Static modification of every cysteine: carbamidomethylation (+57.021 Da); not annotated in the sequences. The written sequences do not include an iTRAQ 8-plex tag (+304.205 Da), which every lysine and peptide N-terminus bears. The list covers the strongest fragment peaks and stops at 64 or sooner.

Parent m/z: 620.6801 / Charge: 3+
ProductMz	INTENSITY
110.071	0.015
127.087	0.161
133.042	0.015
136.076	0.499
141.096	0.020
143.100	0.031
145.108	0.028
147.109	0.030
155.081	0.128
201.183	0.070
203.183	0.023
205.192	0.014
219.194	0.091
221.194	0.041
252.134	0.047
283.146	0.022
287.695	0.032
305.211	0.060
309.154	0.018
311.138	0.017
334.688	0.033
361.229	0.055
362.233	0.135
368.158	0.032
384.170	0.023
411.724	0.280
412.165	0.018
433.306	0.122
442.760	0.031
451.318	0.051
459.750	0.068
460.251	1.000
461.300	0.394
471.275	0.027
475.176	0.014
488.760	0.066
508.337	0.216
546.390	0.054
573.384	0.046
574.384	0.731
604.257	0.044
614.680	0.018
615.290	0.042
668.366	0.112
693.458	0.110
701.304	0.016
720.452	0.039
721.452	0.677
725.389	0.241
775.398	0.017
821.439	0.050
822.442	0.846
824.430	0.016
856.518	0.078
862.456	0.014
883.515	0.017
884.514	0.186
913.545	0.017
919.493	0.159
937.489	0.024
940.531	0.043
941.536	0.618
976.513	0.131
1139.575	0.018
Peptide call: GVLFYGPPGCGK [confident]
Chemical formula: C72[13C]14H134N20[15N]2O21S | Bond coverage: 11 of 11 | Organism: Phaeodactylum tricornutum | Order not shown by the fragments: none
Fragment annotation: 451.318 -> y1, 508.337 -> y2, 668.366 -> y3, 334.688 -> y3(2+), 725.389 -> y4, 822.442 -> y5, 411.724 -> y5(2+), 919.493 -> y6, 460.251 -> y6(2+), 976.513 -> y7, 488.760 -> y7(2+), 1139.575 -> y8, 362.233 -> b1, 461.300 -> b2, 574.384 -> b3, 721.452 -> b4, 884.514 -> b5, 941.536 -> b6, 433.306 -> a2, 546.390 -> a3, 693.458 -> a4, 856.518 -> a5, 913.545 -> a6, 614.680 -> parent-H2O(3+), 127.087 -> internal GP-CO, 155.081 -> internal GP, 252.134 -> internal GPP, 309.154 -> internal GPPG, 311.138 -> internal FY, 368.158 -> internal FYG, 412.165 -> internal PPGC, 133.042 -> Imm-C(cam), 136.076 -> Imm-Y, 305.211 -> intact tag

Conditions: Sample: Phaeodactylum tricornutum. Sample details: material: cells. Peptides were generated by digestion with trypsin. Mass spectrometer used: LTQ Orbitrap Velos.